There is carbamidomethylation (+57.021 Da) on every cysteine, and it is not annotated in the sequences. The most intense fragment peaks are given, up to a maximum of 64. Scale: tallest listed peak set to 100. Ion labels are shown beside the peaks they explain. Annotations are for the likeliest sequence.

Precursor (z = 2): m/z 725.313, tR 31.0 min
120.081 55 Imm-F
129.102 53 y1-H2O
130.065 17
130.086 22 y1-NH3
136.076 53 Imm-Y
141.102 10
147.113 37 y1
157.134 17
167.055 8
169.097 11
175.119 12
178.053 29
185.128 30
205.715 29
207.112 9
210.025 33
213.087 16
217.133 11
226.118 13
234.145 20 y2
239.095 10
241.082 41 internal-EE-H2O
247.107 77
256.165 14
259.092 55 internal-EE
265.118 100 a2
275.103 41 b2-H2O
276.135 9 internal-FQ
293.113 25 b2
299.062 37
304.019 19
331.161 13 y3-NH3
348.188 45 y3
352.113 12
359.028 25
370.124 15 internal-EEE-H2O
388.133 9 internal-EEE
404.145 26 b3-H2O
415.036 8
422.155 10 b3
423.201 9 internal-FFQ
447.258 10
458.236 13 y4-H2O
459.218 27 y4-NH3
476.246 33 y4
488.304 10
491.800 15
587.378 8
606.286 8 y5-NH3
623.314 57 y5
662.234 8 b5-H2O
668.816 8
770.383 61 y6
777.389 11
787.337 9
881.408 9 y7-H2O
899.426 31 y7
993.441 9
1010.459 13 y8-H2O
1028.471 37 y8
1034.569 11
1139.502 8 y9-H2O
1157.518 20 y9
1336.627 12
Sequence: EYEEEFFQNSK
Chance of being right: 99%
Modified residues: none
Chemical formula: C65H88N14O24
Share of listed intensity explained: 64%
Bond coverage: 9 of 10
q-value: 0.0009
From protein: Dynamin-like GTPase OPA1, mitochondrial (OPA1, O60313)
Position in protein: 517-527
Organism: Homo sapiens

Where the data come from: The biological material was derived from Homo sapiens. Sample conditions: material: oocyte (single cell); time: metaphase II; treatment: in vivo maturation. Protein digestion was performed with trypsin. Instrument used: Q Exactive HF. Fragmentation used: HCD.